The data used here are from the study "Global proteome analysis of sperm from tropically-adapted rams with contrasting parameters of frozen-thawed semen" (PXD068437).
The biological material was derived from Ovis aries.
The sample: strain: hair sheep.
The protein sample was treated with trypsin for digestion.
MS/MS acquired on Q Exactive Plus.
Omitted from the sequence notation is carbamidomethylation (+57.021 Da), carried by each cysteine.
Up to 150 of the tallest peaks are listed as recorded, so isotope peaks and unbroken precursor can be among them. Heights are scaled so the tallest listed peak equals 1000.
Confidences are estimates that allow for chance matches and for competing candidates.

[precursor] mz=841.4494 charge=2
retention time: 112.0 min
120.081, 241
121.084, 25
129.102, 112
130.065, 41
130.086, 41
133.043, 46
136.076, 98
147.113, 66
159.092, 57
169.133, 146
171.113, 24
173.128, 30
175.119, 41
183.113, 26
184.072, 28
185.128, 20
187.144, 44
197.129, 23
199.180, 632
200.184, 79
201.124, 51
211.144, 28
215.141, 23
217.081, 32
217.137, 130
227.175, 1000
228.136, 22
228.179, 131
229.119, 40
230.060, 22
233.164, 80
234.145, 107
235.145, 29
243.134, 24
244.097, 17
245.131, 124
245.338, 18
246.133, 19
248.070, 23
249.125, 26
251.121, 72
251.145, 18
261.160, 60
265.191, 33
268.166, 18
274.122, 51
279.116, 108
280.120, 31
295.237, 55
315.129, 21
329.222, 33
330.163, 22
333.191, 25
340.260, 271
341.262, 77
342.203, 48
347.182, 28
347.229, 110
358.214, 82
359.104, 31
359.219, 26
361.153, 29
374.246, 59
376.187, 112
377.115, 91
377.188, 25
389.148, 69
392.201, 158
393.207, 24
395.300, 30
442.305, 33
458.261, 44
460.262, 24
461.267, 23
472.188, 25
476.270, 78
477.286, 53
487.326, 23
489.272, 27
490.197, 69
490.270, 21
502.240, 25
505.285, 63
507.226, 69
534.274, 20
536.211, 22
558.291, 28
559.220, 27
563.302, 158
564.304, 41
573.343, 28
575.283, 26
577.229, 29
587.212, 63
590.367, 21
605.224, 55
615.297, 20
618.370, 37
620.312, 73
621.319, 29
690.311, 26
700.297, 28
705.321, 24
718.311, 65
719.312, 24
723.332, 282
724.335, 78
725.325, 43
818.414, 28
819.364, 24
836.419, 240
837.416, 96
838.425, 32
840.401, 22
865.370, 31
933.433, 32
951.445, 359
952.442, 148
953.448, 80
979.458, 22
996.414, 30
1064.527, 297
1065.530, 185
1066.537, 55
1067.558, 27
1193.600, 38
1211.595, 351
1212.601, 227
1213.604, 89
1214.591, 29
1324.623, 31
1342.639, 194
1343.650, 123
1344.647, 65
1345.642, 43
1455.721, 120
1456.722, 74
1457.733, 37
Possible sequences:
  ILLMFLDICSELSK (prob. 99%)
Mods: only the fixed ones
Elemental formula: C76H128N16O22S2
Bonds covered: 12 of 13
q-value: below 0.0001
Assigned peaks: b2 at 227.175, a2 at 199.180, y8 at 951.445, y10 at 1211.595, y9 at 1064.527, y6 at 723.332, b3 at 340.260, Imm-F at 120.081, y7 at 836.419, y10 13C at 1212.601, y11 at 1342.639, y9 13C at 1065.530, int(LMF) at 392.201, y5 at 563.302, y8 13C at 952.442, b2 13C at 228.179, int(LM-CO) at 217.137, int(LM) at 245.131, y11 13C at 1343.650, y12 at 1455.721, int(FLD) at 376.187, y1-H2O at 129.102, y3 at 347.229, int(MF) at 279.116, y2 at 234.145, y7 13C at 837.416, int(CSE) at 377.115, y10 13C2 at 1213.604, int(LLM) at 358.214, int(FL-CO) at 233.164, y8 13C2 at 953.448, a2 13C at 200.184, y4 at 476.270, y6 13C at 724.335, b3 13C at 341.262, y12 13C at 1456.722, int(MF-CO) at 251.121, int(ICSE) at 490.197, int(DIC) at 389.148, int(MFLD) at 507.226, y1 at 147.113, y11 13C2 at 1344.647, int(LLMF) at 505.285, int(FL) at 261.160, y9 13C2 at 1066.537, int(LS) at 201.124, int(IC) at 274.122, int(LDI) at 342.203, Imm-C(cam) at 133.043, y4-H2O at 458.261, y11 13C3 at 1345.642, y5 13C at 564.304, y1-NH3 at 130.086, int(LD) at 229.119, y12 13C2 at 1457.733, b5 at 618.370, y3-H2O at 329.222, int(SE) at 217.081, y8-H2O at 933.433, y7 13C2 at 838.425, int(MF) 13C at 280.120, int(CSE-H2O) at 359.104, y11-H2O at 1324.623, int(LS-CO) at 173.128, int(ICS) at 361.153, y7-H2O at 818.414, int(FLDI) at 489.272, int(LS-H2O) at 183.113, int(LLM) 13C at 359.219, Imm-F 13C at 121.084, int(FLD) 13C at 377.188, int(LMF) 13C at 393.207, int(EL) at 243.134, y6-H2O at 705.321, int(EL-CO) at 215.141, int(CS) at 248.070, int(CS-H2O) at 230.060, int(SEL) at 330.163, int(LM) 13C at 246.133